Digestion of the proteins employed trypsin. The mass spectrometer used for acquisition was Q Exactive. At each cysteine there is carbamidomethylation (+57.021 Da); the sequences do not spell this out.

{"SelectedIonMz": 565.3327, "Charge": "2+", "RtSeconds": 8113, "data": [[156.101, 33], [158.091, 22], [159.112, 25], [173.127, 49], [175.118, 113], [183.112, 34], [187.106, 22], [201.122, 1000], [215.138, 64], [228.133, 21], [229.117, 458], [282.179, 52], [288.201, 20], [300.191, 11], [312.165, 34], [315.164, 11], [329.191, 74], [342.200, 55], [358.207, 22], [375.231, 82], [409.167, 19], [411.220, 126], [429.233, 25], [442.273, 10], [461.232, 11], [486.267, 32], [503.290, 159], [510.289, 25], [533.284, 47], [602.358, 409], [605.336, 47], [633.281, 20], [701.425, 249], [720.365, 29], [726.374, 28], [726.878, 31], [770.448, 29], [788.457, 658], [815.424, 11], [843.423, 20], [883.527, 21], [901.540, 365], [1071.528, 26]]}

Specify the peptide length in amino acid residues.
The peptide is 10 residues long.

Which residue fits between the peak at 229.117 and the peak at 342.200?
Gap 113.083: leucine or isoleucine (L/I), residue mass 113.084.

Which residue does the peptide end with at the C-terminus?
Arginine, i.e. R.

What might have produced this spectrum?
{"DILSVVQSLR": "99%"}

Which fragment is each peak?
mz,ion
201.122,a2
788.457,y7
229.117,b2
602.358,y5
901.540,y8
701.425,y6
503.290,y4
411.220,b4-H2O
175.118,y1
375.231,y3
342.200,b3
282.179,LSV-H2O internal
486.267,y4-NH3
770.448,y7-H2O
510.289,b5-H2O
429.233,b4
159.112,SV-CO internal
158.091,y1-NH3
187.106,SV internal
358.207,y3-NH3
228.133,VQ internal
883.527,y8-H2O
288.201,y2
300.191,LSV internal
315.164,VQS internal
442.273,y8-H2O(2+)

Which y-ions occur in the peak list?
y1, y2, y3, y4, y5, y6, y7 and y8.

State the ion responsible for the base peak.
For m/z 201.122, the assignment is a2: the first 2 residues (DI), charge 1+, minus CO.

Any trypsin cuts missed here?
The peptide contains none.

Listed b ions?
b2, b3 and b4.